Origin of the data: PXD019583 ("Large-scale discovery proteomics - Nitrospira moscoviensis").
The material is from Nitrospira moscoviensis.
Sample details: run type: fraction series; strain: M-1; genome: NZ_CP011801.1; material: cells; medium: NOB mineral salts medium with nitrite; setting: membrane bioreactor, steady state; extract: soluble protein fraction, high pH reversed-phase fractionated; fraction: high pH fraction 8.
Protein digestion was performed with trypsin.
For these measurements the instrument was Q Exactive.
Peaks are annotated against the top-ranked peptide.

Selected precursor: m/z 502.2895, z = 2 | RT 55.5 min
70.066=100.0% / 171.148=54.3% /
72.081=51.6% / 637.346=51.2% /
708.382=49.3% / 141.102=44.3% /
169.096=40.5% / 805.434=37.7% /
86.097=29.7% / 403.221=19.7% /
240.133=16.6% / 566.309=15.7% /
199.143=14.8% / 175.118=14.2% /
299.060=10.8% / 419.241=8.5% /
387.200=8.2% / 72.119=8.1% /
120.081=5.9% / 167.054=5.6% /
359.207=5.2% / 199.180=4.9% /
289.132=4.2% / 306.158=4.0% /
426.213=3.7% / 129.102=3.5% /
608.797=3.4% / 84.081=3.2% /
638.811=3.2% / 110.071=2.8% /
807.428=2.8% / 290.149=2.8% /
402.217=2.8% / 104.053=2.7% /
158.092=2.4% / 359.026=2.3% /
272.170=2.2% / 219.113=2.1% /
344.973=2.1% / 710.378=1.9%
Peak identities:
imm P 70.066
a2 171.148
imm V 72.081
y5 637.346
y6 708.382
int PA-CO 141.102
int PA 169.096
y7 805.434
imm L/I 86.097
y7++ 403.221
int PAA 240.133
y4 566.309
b2 199.143
y1 175.118
y3 419.241
int PAAF 387.200
imm F 120.081
y2-NH3 289.132
y2 306.158
int AAF 290.149
y3-NH3 402.217
imm M 104.053
y1-NH3 158.092
int AF 219.113
Peptide matches:
1. VVPAAFIMR, probability 99%
Elemental formula: C47H78N12O10S; Calculated monoisotopic mass: 1002.5685 Da; Intensity explained: 90%; Protein match: Pentapeptide repeat-containing protein (NITMOv2_1338, A0A0K2G9W8); Protein's organism: Nitrospira moscoviensis; Residues the ladder does not order: none